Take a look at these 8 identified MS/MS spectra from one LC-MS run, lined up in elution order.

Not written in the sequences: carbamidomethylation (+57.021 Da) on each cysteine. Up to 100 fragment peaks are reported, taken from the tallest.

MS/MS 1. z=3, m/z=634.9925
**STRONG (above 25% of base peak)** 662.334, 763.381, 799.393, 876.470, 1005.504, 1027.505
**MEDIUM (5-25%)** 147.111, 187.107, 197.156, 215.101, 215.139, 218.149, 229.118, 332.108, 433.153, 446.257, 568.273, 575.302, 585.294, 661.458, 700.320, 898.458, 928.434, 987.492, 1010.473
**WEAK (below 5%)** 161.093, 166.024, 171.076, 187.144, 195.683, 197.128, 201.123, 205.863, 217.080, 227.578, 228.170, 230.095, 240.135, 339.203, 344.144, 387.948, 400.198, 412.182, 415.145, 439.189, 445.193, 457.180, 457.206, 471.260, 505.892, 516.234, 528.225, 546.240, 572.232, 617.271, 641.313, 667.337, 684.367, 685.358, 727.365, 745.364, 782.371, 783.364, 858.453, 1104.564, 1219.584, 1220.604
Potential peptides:
1. VKENNVDVELTSEDLAK (confidence 99%)
Explained intensity: 87% | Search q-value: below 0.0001
Fragment annotation: y7 = 763.381; y6 = 662.334; b7 = 799.393; y8 = 876.470; b9 = 1027.505; y9 = 1005.504; b8 = 898.458; y5 = 575.302; y4 = 446.257; y2 = 218.149; b5 = 585.294; y9-H2O = 987.492; internal-SED = 332.108; y1 = 147.111; internal-VD-CO = 187.107; internal-VE = 229.118; b5-NH3 = 568.273; internal-TSED = 433.153; internal-VD = 215.101; b9-NH3 = 1010.473; internal-LT = 215.139; b6 = 684.367; y10 = 1104.564; b7-NH3 = 782.371; y7-H2O = 745.364; internal-LT-H2O = 197.128; internal-LT-CO = 187.144; internal-SEDL = 445.193; b6-NH3 = 667.337; y8-H2O = 858.453; internal-DVE = 344.144; y11 = 1219.584; b2 = 228.170; b7^2 = 400.198; b3-H2O = 339.203; internal-SE = 217.080; internal-ENNV = 457.206; b4 = 471.260; y2-NH3 = 201.123

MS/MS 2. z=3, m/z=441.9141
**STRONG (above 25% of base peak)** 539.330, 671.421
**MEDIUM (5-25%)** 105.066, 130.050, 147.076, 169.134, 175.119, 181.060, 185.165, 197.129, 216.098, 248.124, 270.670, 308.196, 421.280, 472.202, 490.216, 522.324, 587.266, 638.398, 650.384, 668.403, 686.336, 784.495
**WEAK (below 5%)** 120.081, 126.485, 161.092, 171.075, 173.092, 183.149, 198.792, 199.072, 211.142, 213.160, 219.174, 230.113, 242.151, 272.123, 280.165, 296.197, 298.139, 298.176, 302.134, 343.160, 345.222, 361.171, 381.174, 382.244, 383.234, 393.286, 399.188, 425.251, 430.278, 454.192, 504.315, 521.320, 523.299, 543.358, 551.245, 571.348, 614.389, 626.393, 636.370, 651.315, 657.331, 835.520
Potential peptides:
1. TSTAEPVVPPGIR (confidence 99%)
Explained intensity: 37% | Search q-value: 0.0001 | Protein match: Peptide N-acetyl-beta-D-glucosaminyl asparaginase amidase A N-terminal domain-containing protein (SMACR_08359, A0A8S8ZKQ0) | Residues: 254-266
Fragment annotation: y5 = 539.330; y6 = 638.398; b5 = 490.216; b7 = 686.336; y1 = 175.119; b5-H2O = 472.202; b6 = 587.266; internal-TAE = 302.134; b3-H2O = 272.123; internal-PVV = 296.197; a2 = 161.092; y4-NH3 = 425.251; b4 = 361.171; b4-H2O = 343.160; internal-AEP = 298.139; b2-H2O = 171.075; internal-TAEP = 399.188; y3 = 345.222

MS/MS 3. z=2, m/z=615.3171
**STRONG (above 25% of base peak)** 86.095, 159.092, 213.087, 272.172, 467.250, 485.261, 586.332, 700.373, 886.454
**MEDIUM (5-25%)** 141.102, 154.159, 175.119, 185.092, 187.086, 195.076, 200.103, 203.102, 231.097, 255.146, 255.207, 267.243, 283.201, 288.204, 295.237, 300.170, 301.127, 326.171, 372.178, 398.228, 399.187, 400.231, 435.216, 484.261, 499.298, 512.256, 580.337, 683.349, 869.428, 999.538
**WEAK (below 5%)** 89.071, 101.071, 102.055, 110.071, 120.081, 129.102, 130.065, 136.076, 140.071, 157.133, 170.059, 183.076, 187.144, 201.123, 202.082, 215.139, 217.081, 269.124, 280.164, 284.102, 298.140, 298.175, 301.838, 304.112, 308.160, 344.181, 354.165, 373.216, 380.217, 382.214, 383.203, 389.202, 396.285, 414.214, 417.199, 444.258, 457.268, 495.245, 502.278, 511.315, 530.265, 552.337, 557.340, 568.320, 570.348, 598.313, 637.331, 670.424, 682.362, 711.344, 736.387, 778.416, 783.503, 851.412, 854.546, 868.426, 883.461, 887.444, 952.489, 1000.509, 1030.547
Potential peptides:
1. ETLWNSVQPR (confidence 99%)
Explained intensity: 63% | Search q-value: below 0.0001 | Protein match: Dynein heavy chain, cytoplasmic (SMACR_00761, A0A8S9A2I0) | Residues: 1390-1399
Fragment annotation: y6 = 700.373; y7 = 886.454; y5 = 586.332; imm(W) = 159.092; y2 = 272.172; imm(L/I) = 86.095; b2-H2O = 213.087; y8 = 999.538; b3-H2O = 326.171; y3 = 400.231; y4 = 499.298; y6-NH3 = 683.349; b2 = 231.097; b4-H2O = 512.256; y7-NH3 = 869.428; internal-LW = 300.170; y2-NH3 = 255.146; y1 = 175.119; a2 = 203.102; y7-NH3^2 = 435.216; b3 = 344.181; y6-H2O = 682.362; internal-TL-CO = 187.144; imm(Q) = 101.071; internal-TL = 215.139; y3-NH3 = 383.203; internal-LWN = 414.214; b4 = 530.265; internal-NS = 202.082; a1 = 102.055; y5-H2O = 568.320

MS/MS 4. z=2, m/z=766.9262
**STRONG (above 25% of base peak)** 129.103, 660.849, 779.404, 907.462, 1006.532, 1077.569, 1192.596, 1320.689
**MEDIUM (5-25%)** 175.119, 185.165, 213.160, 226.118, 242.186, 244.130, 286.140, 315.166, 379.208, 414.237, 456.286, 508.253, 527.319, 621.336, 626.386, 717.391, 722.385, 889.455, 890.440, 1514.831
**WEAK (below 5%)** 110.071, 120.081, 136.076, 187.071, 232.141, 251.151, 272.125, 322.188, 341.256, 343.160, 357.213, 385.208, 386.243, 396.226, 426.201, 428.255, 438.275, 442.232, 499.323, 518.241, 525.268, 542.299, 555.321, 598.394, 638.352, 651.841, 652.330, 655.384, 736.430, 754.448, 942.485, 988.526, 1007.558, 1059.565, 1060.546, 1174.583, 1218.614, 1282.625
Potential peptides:
1. VLKDAVQGTLEGFR (confidence 99%)
Explained intensity: 85% | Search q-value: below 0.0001 | Protein match: enoyl-[acyl-carrier-protein] reductase (SMACR_01336, A0A8S8ZWC3) | Residues: 412-425
Fragment annotation: y11 = 1192.596; y8 = 907.462; y7 = 779.404; y10 = 1077.569; y12^2 = 660.849; y9 = 1006.532; y12 = 1320.689; a2 = 185.165; y3 = 379.208; b4 = 456.286; b5 = 527.319; b6 = 626.386; y8-NH3 = 890.440; y13^2 = 717.391; y6 = 722.385; internal-LK = 242.186; internal-KD = 244.130; internal-KDAV = 414.237; y1 = 175.119; y8-H2O = 889.455; b2 = 213.160; y5 = 621.336; y4 = 508.253; internal-DAV = 286.140; internal-KDA = 315.166; y11-H2O = 1174.583; y12-NH3^2 = 652.330; b7 = 754.448; y12-H2O^2 = 651.841; a5 = 499.323; b4-H2O = 438.275; internal-LKD = 357.213; a6 = 598.394; b3 = 341.256; imm(F) = 120.081; y9-H2O = 988.526; y10-H2O = 1059.565; internal-DA = 187.071; y10-NH3 = 1060.546; b7-H2O = 736.430; y2 = 322.188

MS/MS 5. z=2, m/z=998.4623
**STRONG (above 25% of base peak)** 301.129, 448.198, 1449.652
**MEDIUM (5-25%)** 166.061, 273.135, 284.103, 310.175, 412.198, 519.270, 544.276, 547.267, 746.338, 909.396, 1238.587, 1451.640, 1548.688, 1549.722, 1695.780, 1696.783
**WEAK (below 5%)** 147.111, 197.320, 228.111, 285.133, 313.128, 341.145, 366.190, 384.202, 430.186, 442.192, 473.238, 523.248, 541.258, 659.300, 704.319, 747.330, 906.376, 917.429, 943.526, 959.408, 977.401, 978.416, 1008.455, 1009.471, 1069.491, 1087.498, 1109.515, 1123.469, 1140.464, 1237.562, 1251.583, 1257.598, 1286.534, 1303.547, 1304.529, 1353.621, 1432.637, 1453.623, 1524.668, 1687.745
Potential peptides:
1. YHFVPDQTVYSDAYYK (confidence 99%)
Explained intensity: 74% | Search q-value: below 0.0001 | Protein match: FAS1 domain-containing protein (SMACR_01367, A0A8S8ZUV7) | Residues: 427-442
Fragment annotation: b3 = 448.198; b2 = 301.129; y12 = 1449.652; b4 = 547.267; y7 = 909.396; a2 = 273.135; a4 = 519.270; y14 = 1695.780; y4 = 544.276; y2 = 310.175; y6 = 746.338; y1 = 147.111; internal-PDQTVY = 704.319; y9 = 1109.515; y10 = 1237.562; internal-PDQ = 341.145; internal-PDQTV = 541.258; y3 = 473.238; internal-HFV = 384.202; internal-HF = 285.133; b3-H2O = 430.186; y5 = 659.300; y12-NH3 = 1432.637; internal-PDQT = 442.192; y8 = 1008.455; b9-H2O = 1069.491

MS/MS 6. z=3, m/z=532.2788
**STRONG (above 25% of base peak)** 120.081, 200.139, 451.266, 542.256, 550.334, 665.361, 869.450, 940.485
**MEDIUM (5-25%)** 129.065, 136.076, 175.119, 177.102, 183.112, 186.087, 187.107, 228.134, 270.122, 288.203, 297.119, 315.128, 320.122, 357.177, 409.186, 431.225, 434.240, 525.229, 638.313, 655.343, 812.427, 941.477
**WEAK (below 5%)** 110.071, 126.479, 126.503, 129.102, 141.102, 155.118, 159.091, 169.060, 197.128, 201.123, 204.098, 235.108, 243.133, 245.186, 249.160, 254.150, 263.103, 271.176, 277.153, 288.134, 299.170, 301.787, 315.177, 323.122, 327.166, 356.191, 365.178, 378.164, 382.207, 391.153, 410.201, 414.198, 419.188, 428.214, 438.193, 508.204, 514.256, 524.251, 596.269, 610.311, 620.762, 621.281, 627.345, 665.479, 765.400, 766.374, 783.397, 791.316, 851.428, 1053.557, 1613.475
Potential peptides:
1. NIEGQIAGFDVYLR (confidence 99%)
Explained intensity: 82% | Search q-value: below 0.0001 | Protein match: NMDA receptor-regulated protein 1 (SMACR_03026, A0A8S8ZTY5) | Residues: 665-678
Fragment annotation: y7 = 869.450; y5 = 665.361; imm(F) = 120.081; y4 = 550.334; a2 = 200.139; y3 = 451.266; y8 = 940.485; b5 = 542.256; b2 = 228.134; internal-EGQ-H2O = 297.119; y1 = 175.119; y6 = 812.427; b6 = 655.343; internal-EGQ = 315.128; internal-GFD = 320.122; b3 = 357.177; internal-GQ = 186.087; imm(Y) = 136.076; b5-NH3 = 525.229; y2 = 288.203; b6-NH3 = 638.313; internal-AG = 129.065; y3-NH3 = 434.240; y2-NH3 = 271.176; b5-H2O = 524.251; internal-FD = 263.103; internal-IEGQ = 428.214; internal-GQI = 299.170; b4 = 414.198; b8 = 783.397; a6 = 627.345; internal-IE = 243.133; internal-DVY = 378.164; internal-YL-CO = 249.160; b8-NH3 = 766.374; internal-YL = 277.153; internal-FD-CO = 235.108

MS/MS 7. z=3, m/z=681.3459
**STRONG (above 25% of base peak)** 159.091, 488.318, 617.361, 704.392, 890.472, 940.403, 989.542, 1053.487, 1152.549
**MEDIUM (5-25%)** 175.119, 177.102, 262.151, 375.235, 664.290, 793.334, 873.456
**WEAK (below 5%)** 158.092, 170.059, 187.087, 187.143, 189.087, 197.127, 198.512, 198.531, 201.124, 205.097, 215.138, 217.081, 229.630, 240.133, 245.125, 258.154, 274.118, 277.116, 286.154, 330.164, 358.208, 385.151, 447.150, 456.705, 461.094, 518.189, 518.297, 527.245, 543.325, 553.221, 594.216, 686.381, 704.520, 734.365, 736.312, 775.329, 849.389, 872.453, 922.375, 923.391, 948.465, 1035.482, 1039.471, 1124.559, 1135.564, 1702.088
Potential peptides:
1. GFDSEKEFIVWSEIISR (confidence 99%)
Explained intensity: 92% | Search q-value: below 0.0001 | Protein match: Aminopeptidase (SMACR_00380, A0A8S8ZP02) | Residues: 695-711
Fragment annotation: y7 = 890.472; y6 = 704.392; imm(W) = 159.091; b8 = 940.403; y5 = 617.361; b9 = 1053.487; b10 = 1152.549; y4 = 488.318; y8 = 989.542; y3 = 375.235; b7 = 793.334; a2 = 177.102; y2 = 262.151; y1 = 175.119; b6 = 664.290; b2 = 205.097; internal-SEI = 330.164; internal-SE = 217.081; b2-H2O = 187.087; b7-H2O = 775.329; y7-H2O = 872.453; internal-VW = 286.154; internal-KEFI = 518.297; y6-H2O = 686.381; b9-H2O = 1035.482; a10 = 1124.559; y2-NH3 = 245.125; b5-H2O = 518.189; internal-SE-CO = 189.087; b9^2 = 527.245; y1-NH3 = 158.092; internal-EF = 277.116; y3-NH3 = 358.208; internal-WS = 274.118; internal-IS = 201.124

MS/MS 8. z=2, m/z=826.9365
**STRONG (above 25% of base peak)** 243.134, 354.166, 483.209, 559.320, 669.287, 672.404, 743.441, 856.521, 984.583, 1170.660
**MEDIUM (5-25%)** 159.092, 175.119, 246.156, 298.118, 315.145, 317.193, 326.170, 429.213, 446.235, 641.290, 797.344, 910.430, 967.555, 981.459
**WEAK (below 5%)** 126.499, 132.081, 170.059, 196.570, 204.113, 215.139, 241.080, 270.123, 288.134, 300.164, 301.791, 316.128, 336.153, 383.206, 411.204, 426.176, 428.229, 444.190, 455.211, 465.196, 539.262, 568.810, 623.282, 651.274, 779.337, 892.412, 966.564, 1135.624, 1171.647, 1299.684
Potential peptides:
1. (pyro)-QELEWQIALLEAAR (confidence 99%)
Explained intensity: 96% | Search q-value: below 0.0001 | Protein match: NAD-dependent epimerase/dehydratase domain-containing protein (SMACR_06898, A0A8S8ZZ93) | Residues: 126-139
Fragment annotation: y7 = 743.441; y8 = 856.521; y9 = 984.583; y10 = 1170.660; b4 = 483.209; b5 = 669.287; b3 = 354.166; y6 = 672.404; internal-EL = 243.134; y5 = 559.320; y4 = 446.235; imm(W) = 159.092; internal-WQ = 315.145; internal-EW-H2O = 298.118; y3 = 317.193; b7 = 910.430; y9-NH3 = 967.555; b6 = 797.344; a3 = 326.170; y1 = 175.119; b8 = 981.459; a5 = 641.290; y2 = 246.156; y4-NH3 = 429.213; internal-EWQ-H2O = 426.176; y9-H2O = 966.564; a4 = 455.211; y4-H2O = 428.229; internal-EW = 316.128; b4-H2O = 465.196; b5-H2O = 651.274; internal-EWQ = 444.190; b6-H2O = 779.337; b7-H2O = 892.412; b2 = 241.080; internal-EW-CO = 288.134; b3-H2O = 336.153; y3-NH3 = 300.164; internal-EL-CO = 215.139

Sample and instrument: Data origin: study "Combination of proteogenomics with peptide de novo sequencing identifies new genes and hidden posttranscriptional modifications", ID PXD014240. Sample from Sordaria macrospora. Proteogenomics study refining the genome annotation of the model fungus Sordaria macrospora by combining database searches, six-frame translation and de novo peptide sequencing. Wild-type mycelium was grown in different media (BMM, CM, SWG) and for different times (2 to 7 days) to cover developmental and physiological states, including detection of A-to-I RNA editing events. Sample details: strain: R19027 (wild type); genotype: wild type; genome: PRJNA391581; material: mycelium; time: 7 days; medium: BMM liquid medium; method: trypsin digestion, pH 8. Protein digestion was performed with trypsin.